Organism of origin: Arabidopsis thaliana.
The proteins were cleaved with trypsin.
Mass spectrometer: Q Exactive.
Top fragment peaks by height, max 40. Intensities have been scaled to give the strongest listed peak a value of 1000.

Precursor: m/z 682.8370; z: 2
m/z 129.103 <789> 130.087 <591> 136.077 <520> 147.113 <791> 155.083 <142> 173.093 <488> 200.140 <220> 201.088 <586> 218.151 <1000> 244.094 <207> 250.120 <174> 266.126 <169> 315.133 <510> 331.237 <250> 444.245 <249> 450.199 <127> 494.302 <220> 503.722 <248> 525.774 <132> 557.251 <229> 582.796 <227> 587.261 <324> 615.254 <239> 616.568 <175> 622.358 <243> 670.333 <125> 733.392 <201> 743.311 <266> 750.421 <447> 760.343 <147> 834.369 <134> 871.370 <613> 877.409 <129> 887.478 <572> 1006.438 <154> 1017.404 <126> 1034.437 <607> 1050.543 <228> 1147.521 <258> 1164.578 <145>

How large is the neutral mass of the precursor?
1363.659 Da, which is the difference m/z − 1.00728 multiplied by 2.

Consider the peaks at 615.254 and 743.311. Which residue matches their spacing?
Peak-to-peak difference 128.057; matches glutamine (Q), residue mass 128.059.

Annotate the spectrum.
* 147.11 = y1 +K
* 218.15 = y2 +A
* 331.24 = y3 +L
* 494.30 = y4 +Y
* 622.36 = y5 +Q
* 750.42 = y6 +Q
* 887.48 = y7 +H
* 444.25 = y7 2+
* 1050.54 = y8 +Y
* 525.77 = y8 2+
* 1164.58 = y9 +N
* 582.80 = y9 2+
* 201.09 = b2 +AE
* 315.13 = b3 +N
* 615.25 = b5 +YH
* 743.31 = b6 +Q
* 871.37 = b7 +Q
* 1034.44 = b8 +Y
* 1147.52 = b9 +L
* 129.10 = y1-H2O
* 130.09 = y1-NH3
* 200.14 = y2-H2O
* 733.39 = y6-NH3
* 1017.40 = b8-NH3
* 173.09 = a2
* 587.26 = a5
* 1006.44 = a8
* 244.09 = internal EN
* 266.13 = internal HQ
* 557.25 = internal YHQQ
* 136.08 = imm(Y)

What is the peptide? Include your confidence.
1. AENYHQQYLAK [0.99]

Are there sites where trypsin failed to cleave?
It has none.